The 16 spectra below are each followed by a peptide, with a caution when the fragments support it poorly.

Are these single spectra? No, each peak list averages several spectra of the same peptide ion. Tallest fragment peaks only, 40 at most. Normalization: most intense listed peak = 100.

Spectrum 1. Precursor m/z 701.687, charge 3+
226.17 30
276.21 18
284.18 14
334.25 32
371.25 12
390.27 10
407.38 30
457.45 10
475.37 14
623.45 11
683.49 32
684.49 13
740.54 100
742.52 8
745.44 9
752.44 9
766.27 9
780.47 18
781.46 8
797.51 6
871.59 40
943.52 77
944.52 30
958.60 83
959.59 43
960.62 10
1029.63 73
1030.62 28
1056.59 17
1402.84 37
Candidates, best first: {"EEAENKPYIASMGIYIFK": "90%"}
Chemical formula: C97H147N21O29S; Calculated mass: 2102.0394 Da; Explained intensity: 76%; Residues the ladder does not order: E1-N5, P7-I9, I14-Y15, I16-K18
Assignments: [(740.54, "y6"), (958.60, "y8"), (943.52, "b8-H2O"), (1029.63, "y9"), (959.59, "y8 isotope"), (871.59, "y7"), (1402.84, "y12"), (683.49, "y5"), (407.38, "y3"), (1030.62, "y9 isotope"), (276.21, "y2-H2O"), (780.47, "b7-H2O"), (1056.59, "b9-H2O"), (684.49, "y5 isotope"), (390.27, "y3-NH3"), (766.27, "y13++")]

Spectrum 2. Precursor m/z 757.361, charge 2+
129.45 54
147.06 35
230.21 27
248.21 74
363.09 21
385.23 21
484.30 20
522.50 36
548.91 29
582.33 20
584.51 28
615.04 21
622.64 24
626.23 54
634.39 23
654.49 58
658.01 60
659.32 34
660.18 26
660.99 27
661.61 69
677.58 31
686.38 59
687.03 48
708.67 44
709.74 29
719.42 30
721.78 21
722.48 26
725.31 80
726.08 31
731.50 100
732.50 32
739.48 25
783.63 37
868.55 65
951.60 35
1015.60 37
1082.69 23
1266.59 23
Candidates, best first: {"AAGPAMM[+15.9949]HPSEAVTK": "90%", "AAGPAM[+15.9949]MHPSEAVTK": "10%"}
These differ only in where the modification sits.
Chemical formula: C63H104N18O21S2; Calculated mass: 1512.7065 Da; Explained intensity: 41%; Residues the ladder does not order: P4-M6
Assignments under the best match: [(731.50, "y7"), (248.21, "y2"), (868.55, "y8"), (658.01, "y12++"), (686.38, "y13++"), (1015.60, "y9"), (147.06, "y1"), (732.50, "y7 isotope"), (548.91, "b11++"), (584.51, "b12++"), (230.21, "y2-H2O"), (634.39, "y6"), (1266.59, "b13"), (721.78, "y14++"), (484.30, "b10++")]

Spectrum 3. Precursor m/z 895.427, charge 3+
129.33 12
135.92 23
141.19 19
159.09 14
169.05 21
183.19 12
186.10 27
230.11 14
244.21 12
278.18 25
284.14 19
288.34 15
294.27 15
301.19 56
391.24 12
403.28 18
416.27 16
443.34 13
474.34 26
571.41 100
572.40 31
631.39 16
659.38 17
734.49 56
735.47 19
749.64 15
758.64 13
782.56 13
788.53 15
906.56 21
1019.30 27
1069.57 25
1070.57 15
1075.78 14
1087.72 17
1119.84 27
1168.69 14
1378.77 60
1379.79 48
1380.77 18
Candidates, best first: {"ANDFSLGWFMHPLVYGDYPPVMK": "99%"}
Chemical formula: C128H178N28O32S2; Calculated mass: 2683.2603 Da; Explained intensity: 68%; Residues the ladder does not order: A1-N2, F4-S5, G7-M10, P12-L13, G16-D17, P20-V21, M22-K23
Assignments: [(571.41, "y5"), (1378.77, "y12"), (301.19, "b3"), (734.49, "y6"), (1379.79, "y12 isotope"), (572.40, "y5 isotope"), (1019.30, "y17++"), (186.10, "b2"), (474.34, "y4"), (278.18, "y2"), (1069.57, "y9"), (169.05, "b2-NH3"), (906.56, "y8"), (284.14, "b3-NH3"), (735.47, "y6 isotope"), (631.39, "b6-NH3"), (1070.57, "y9 isotope"), (1075.78, "y18++"), (1168.69, "y10"), (159.09, "Imm-W"), (758.64, "y13++")]

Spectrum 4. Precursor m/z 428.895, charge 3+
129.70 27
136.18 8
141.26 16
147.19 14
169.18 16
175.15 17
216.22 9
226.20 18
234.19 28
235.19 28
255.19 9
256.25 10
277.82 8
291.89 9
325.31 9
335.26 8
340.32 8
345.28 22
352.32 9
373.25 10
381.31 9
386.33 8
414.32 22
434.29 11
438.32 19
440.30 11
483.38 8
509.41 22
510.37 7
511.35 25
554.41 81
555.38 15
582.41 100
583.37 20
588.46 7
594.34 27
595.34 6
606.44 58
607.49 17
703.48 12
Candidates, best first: {"AAN[+0.9840]RPAPPAGFSK": "99%"}
Chemical formula: C57H89N17O17; Calculated mass: 1283.6622 Da; Explained intensity: 54%; Residues the ladder does not order: A1-R4
Assignments: [(582.41, "b6"), (606.44, "y6"), (234.19, "y2"), (511.35, "b5"), (414.32, "b4"), (509.41, "y5"), (583.37, "b6 isotope"), (438.32, "y4"), (147.19, "y1"), (703.48, "y7"), (256.25, "b5++"), (352.32, "y7++"), (381.31, "y3"), (255.19, "y5++"), (291.89, "b6++"), (216.22, "y2-H2O"), (483.38, "a5"), (340.32, "b7++"), (386.33, "a4"), (510.37, "y5 isotope"), (588.46, "y6-H2O")]

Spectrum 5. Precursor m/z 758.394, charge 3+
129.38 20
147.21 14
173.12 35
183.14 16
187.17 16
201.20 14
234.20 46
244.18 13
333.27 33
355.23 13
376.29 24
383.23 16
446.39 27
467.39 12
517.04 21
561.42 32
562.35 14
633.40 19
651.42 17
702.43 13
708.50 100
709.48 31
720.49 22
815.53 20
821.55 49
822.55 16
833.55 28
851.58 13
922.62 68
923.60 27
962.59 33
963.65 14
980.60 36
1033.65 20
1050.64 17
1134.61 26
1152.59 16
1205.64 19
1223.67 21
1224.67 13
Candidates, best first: {"EASILHSIEN[+0.9840]GAQTLFDIVSK": "99%"}
Chemical formula: C100H161N25O35; Calculated mass: 2272.1587 Da; Explained intensity: 80%; Residues the ladder does not order: E1-A2, S3-H6, S7-I8, N10-G11
Assignments: [(708.50, "y6"), (922.62, "y8"), (821.55, "y7"), (234.20, "y2"), (980.60, "b9"), (173.12, "a2"), (333.27, "y3"), (561.42, "y5"), (709.48, "y6 isotope"), (833.55, "b8-H2O"), (923.60, "y8 isotope"), (446.39, "y4"), (1134.61, "b11-H2O"), (720.49, "b7-H2O"), (1223.67, "b12"), (1033.65, "y9-NH3"), (633.40, "b6-H2O"), (1205.64, "b12-H2O"), (651.42, "b6"), (1050.64, "y9"), (822.55, "y7 isotope"), (1152.59, "b11"), (383.23, "b4-H2O"), (183.14, "b2-H2O"), (201.20, "b2"), (562.35, "y5 isotope"), (147.21, "y1"), (851.58, "b8"), (1224.67, "b12 isotope")]

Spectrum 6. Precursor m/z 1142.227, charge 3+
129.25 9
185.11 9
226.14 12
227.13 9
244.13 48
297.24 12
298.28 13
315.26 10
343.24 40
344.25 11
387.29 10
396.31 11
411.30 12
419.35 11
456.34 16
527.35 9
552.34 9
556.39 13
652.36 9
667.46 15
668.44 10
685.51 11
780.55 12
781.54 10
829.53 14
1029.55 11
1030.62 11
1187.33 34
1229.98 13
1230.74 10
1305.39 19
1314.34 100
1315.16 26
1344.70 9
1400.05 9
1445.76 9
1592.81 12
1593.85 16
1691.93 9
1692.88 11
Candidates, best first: {"DQVIATGLPASPGAAVGQ[+0.9840]VVFTAEDAEAW[+15.9949]HSQGK": "90%"}
Chemical formula: C150H230N40O52; Calculated mass: 3423.6583 Da; Explained intensity: 64%; Residues the ladder does not order: D1-Q2, T6-G7, P9-A10, S11-V19, A23-D25, A26-E27, A28-W29, S31-K34
Assignments: [(1314.34, "y26++"), (244.13, "b2"), (343.24, "b3"), (1305.39, "y26-H2O++"), (456.34, "b4"), (667.46, "b7-H2O"), (829.53, "y7"), (1229.98, "y24++"), (556.39, "y5"), (780.55, "b8-H2O"), (1592.81, "y14"), (226.14, "b2-H2O"), (1029.55, "y9"), (1692.88, "y15 isotope"), (685.51, "b7"), (419.35, "y4"), (315.26, "a3 or y3-NH3"), (129.25, "y1-H2O"), (1445.76, "y13"), (527.35, "b5"), (1344.70, "y12"), (1691.93, "y15")]

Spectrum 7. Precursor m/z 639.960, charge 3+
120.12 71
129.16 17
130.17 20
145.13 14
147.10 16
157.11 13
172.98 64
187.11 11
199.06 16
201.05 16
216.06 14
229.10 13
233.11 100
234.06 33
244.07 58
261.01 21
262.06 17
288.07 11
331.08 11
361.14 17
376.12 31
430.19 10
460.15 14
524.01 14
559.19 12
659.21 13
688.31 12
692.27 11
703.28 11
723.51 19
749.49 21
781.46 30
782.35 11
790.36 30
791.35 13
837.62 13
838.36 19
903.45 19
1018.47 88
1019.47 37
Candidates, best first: {"DGAIDATIDHAN[+0.9840]GWM[+15.9949]VSK": "85%", "DGAIDATIDHAN[+0.9840]GW[+15.9949]MVSK": "10%"}
These differ only in where the modification sits.
Chemical formula: C81H124N22O30S; Calculated mass: 1916.8574 Da; Explained intensity: 27%; Residues the ladder does not order: D1-G2, D5-A6, T7-D9, H10-A11, N12-S17
Assignments under the best match: [(172.98, "b2"), (244.07, "b3"), (781.46, "y14++"), (838.36, "y7"), (129.16, "y1-H2O"), (147.10, "y1"), (216.06, "a3"), (145.13, "a2"), (524.01, "y9++"), (559.19, "y15+++"), (688.31, "y12++")]

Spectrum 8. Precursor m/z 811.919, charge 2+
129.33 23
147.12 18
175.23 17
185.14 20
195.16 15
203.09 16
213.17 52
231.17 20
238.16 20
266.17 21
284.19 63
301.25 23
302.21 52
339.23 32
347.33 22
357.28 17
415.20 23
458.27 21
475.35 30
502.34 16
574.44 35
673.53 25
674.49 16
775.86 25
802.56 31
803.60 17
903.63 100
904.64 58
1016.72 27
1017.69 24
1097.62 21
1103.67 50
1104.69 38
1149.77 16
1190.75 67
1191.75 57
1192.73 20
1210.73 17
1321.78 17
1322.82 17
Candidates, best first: {"ETAMSSITEVVQTVK": "99%"}
Chemical formula: C68H119N17O26S; Calculated mass: 1621.8233 Da; Explained intensity: 73%; Residues the ladder does not order: E1-T2, T13-V14
Assignments: [(903.63, "y8"), (1190.75, "y11"), (284.19, "b3-H2O"), (904.64, "y8 isotope"), (1191.75, "y11 isotope"), (302.21, "b3"), (213.17, "b2-H2O"), (1103.67, "y10"), (1104.69, "y10 isotope"), (574.44, "y5"), (802.56, "y7"), (475.35, "y4"), (1016.72, "y9"), (673.53, "y6"), (415.20, "b4-H2O"), (347.33, "y3"), (458.27, "y4-NH3"), (231.17, "b2"), (147.12, "y1"), (1321.78, "y12"), (1322.82, "y12 isotope"), (803.60, "y7 isotope"), (203.09, "a2"), (502.34, "b5-H2O")]

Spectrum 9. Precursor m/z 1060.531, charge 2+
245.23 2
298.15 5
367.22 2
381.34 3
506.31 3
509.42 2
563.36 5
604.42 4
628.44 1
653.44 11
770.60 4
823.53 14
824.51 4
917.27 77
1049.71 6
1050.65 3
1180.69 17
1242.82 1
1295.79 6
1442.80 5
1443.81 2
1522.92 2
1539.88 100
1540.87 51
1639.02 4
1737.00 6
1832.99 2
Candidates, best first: {"ATDPPVPFDMLLGLFAEMR": "99%"}
Chemical formula: C97H150N22O27S2; Calculated mass: 2119.0482 Da; Explained intensity: 93%; Residues the ladder does not order: A1-D3, G13-L14, A16-R19
Assignments: [(1539.88, "y13"), (917.27, "y16++"), (1540.87, "y13 isotope"), (1180.69, "y10"), (823.53, "y7"), (653.44, "y5"), (1295.79, "y11"), (1049.71, "y9"), (1442.80, "y12"), (563.36, "b6-H2O"), (770.60, "y13++"), (1639.02, "y14"), (824.51, "y7 isotope"), (506.31, "y4"), (1050.65, "y9 isotope"), (367.22, "b4-H2O"), (1522.92, "y13-NH3"), (1443.81, "y12 isotope"), (1832.99, "y16")]

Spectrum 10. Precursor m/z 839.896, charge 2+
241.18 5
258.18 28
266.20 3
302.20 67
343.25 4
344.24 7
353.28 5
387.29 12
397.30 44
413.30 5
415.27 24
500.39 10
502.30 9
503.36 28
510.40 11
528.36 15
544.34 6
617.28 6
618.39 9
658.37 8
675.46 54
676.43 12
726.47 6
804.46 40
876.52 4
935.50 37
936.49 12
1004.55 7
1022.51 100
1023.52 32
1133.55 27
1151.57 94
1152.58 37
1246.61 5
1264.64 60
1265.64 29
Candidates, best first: {"AETLLESMEGDDIQK": "99%"}
Chemical formula: C69H115N17O29S; Calculated mass: 1677.7767 Da; Explained intensity: 93%; Residues the ladder does not order: A1-T3, D12-K15
Assignments: [(1022.51, "y9"), (1151.57, "y10"), (302.20, "b3"), (1264.64, "y11"), (675.46, "y6"), (397.30, "b4-H2O"), (804.46, "y7"), (935.50, "y8"), (1152.58, "y10 isotope"), (1023.52, "y9 isotope"), (1265.64, "y11 isotope"), (503.36, "y4"), (258.18, "y2-NH3"), (1133.55, "y10-H2O"), (415.27, "b4"), (528.36, "b5"), (676.43, "y6 isotope"), (936.49, "y8 isotope"), (387.29, "a4"), (510.40, "b5-H2O"), (500.39, "a5"), (618.39, "y5"), (658.37, "y6-NH3"), (726.47, "b7-H2O"), (1246.61, "y11-H2O")]

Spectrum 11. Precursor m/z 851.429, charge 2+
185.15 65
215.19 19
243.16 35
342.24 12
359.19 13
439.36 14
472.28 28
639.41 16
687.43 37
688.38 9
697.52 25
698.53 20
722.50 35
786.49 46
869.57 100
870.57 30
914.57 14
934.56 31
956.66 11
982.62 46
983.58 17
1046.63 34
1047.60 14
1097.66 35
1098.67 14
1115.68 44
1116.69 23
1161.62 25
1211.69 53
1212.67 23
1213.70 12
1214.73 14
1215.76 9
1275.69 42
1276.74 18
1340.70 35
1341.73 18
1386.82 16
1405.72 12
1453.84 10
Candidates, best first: {"ALLENDIFVM[+15.9949]TTYR": "99%"}
Chemical formula: C76H120N18O24S; Calculated mass: 1700.8444 Da; Explained intensity: 30%; Residues the ladder does not order: A1-L2, L3-E4, I7-F8, M10-T11, T12-R14
Assignments: [(185.15, "b2"), (786.49, "y6"), (1275.69, "y10"), (687.43, "y5"), (1046.63, "y8"), (1161.62, "y9"), (1276.74, "y10 isotope"), (639.41, "b6-NH3"), (439.36, "y3"), (1047.60, "y8 isotope"), (688.38, "y5 isotope")]

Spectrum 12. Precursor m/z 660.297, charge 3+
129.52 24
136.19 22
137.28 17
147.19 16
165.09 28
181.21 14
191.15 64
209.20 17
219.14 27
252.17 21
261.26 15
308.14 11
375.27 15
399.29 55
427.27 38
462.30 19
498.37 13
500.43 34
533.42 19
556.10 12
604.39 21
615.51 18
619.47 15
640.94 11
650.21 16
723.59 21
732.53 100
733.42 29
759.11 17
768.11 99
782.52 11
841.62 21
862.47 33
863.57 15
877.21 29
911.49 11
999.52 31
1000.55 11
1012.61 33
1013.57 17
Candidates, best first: {"EPAFAFSTEHEEAASNGGK": "99%"}
Chemical formula: C85H123N23O32; Calculated mass: 1977.8704 Da; Explained intensity: 57%; Residues the ladder does not order: E1-P2, F6-S7, T8-E9
Assignments: [(732.53, "y14++"), (768.11, "y15++"), (427.27, "b4-H2O"), (500.43, "y10++"), (862.47, "y9"), (999.52, "y10"), (733.42, "y8"), (877.21, "y17++"), (841.62, "y16++"), (604.39, "y7"), (533.42, "y6"), (462.30, "y5"), (615.51, "y12++"), (209.20, "b2-H2O"), (147.19, "y1"), (261.26, "y3"), (375.27, "y4"), (863.57, "y9 isotope"), (498.37, "b5-H2O"), (1000.55, "y10 isotope")]

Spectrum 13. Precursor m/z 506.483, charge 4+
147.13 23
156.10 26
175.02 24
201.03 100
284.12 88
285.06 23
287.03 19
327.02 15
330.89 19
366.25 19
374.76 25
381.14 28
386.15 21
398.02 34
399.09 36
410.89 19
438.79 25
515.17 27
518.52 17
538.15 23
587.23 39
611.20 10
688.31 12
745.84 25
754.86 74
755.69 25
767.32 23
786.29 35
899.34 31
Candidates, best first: {"AESQVAN[+0.9840]SQAHNPTSTDHK": "55%", "AESQVANSQ[+0.9840]AHNPTSTDHK": "35%", "AESQVANSQAHN[+0.9840]PTSTDHK": "10%"}
These differ only in where the modification sits.
Assignments under the best match: [(201.03, "b2"), (284.12, "y2"), (754.86, "y14++"), (587.23, "y5"), (399.09, "y3"), (398.02, "b4-H2O"), (899.34, "y8"), (381.14, "y3-H2O"), (515.17, "b5"), (745.84, "y14-H2O++"), (767.32, "y7-H2O"), (147.13, "y1"), (518.52, "y9++"), (688.31, "y6"), (611.20, "b12-NH3++ or b12-H2O++")]

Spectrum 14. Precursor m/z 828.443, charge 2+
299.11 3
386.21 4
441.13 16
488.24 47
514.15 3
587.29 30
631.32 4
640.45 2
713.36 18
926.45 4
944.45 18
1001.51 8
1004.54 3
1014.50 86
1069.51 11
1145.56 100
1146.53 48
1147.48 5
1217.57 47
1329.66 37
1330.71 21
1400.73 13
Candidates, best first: {"[+42.0106]-AAAALAMAEQVVAELR": "90%"}
Chemical formula: C71H122N20O23S; Calculated mass: 1654.8712 Da; Explained intensity: 79%; Residues the ladder does not order: A1-A3, L5-A6, E9-V11, A13-R16
Assignments: [(1145.56, "y10"), (1014.50, "y9"), (1146.53, "y10 isotope"), (488.24, "y4"), (1329.66, "y12"), (587.29, "y5"), (1330.71, "y12 isotope"), (713.36, "b8"), (1400.73, "y13"), (1069.51, "b11"), (926.45, "y8-NH3"), (299.11, "a4")]

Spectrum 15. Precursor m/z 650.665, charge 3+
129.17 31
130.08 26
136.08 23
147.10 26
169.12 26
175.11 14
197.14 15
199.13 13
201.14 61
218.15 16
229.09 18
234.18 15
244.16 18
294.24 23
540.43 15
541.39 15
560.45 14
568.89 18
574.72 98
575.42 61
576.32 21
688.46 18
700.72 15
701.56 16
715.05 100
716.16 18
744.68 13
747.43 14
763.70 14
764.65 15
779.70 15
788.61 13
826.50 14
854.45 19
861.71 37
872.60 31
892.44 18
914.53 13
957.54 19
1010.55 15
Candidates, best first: {"DLPPVPTAGFENHPMLSK": "90%"}
Chemical formula: C88H136N22O26S; Calculated mass: 1948.9717 Da; Explained intensity: 52%; Residues the ladder does not order: D1-L2, P6-E11, N12-H13, P14-L16
Assignments: [(715.05, "y13++"), (574.72, "y16+++"), (575.42, "y5"), (201.14, "a2"), (861.71, "y16++"), (129.17, "y1-H2O"), (147.10, "y1"), (576.32, "y5 isotope"), (229.09, "b2"), (688.46, "b13++"), (234.18, "y2"), (764.65, "y14++"), (826.50, "y7")]

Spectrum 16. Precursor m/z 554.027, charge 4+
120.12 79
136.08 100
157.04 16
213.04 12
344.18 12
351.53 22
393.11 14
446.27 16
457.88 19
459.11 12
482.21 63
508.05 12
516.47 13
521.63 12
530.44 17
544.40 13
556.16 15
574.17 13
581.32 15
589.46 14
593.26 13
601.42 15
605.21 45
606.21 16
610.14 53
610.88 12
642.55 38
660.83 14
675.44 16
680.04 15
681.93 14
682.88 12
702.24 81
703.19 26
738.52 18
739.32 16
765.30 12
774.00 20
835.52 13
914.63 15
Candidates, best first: {"AAFPLHKPPGANFYPPDMDK": "90%"}
Chemical formula: C104H149N25O27S; Calculated mass: 2212.0775 Da; Explained intensity: 50%; Residues the ladder does not order: A1-K7, P8-A11, F13-Y14, M18-K20
Assignments: [(136.08, "Imm-Y"), (702.24, "y6"), (120.12, "Imm-F"), (482.21, "b5-H2O"), (605.21, "y5"), (703.19, "y6 isotope"), (606.21, "y5 isotope"), (601.42, "b12++"), (393.11, "y3"), (544.40, "b11++"), (508.05, "y4"), (765.30, "b7")]

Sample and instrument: The material is from Zea mays. Fragmentation type: HCD. MS2 resolution: low (0.5 m/z tolerance).